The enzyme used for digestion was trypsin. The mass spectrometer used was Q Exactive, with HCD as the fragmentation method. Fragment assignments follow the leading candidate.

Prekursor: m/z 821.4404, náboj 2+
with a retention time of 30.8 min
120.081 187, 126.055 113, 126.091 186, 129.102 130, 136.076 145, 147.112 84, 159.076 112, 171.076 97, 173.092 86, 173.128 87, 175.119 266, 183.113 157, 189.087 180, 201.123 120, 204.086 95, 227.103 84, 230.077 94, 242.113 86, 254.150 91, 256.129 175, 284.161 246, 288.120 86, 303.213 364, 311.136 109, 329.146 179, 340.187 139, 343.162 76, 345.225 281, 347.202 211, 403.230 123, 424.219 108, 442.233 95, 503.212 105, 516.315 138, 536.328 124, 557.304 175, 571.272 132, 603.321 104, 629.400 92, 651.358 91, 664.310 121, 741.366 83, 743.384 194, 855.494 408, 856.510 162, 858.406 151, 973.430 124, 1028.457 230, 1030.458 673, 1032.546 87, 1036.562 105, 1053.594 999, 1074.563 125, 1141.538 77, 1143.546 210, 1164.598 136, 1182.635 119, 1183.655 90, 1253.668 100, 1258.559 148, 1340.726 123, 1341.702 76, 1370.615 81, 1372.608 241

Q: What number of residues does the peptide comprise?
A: Number of residues: 16.

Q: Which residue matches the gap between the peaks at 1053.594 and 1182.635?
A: Difference 129.041, in line with glutamate (E) (residue mass 129.043).

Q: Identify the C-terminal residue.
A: The residue is lysine (K).

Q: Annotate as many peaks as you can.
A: 147.112 (y1), 403.230 (y4), 516.315 (y5), 629.400 (y6), 855.494 (y8), 1053.594 (y10), 1182.635 (y11), 1253.668 (y12), 189.087 (b2), 129.102 (y1-H2O), 201.123 (y2-NH3), 1036.562 (y10-NH3), 171.076 (b2-H2O), 284.161 (b3-H2O), 442.233 (b5-H2O), 571.272 (b6-H2O), 288.120 (int SAE), 340.187 (int PEL)

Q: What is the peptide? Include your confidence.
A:
- TSLSAEPTPELLNAAK (99%)

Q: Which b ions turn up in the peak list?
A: b2.

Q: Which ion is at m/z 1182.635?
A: The peak at m/z 1182.635 belongs to y11, i.e. the last 11 residues (EPTPELLNAAK), charge 1+.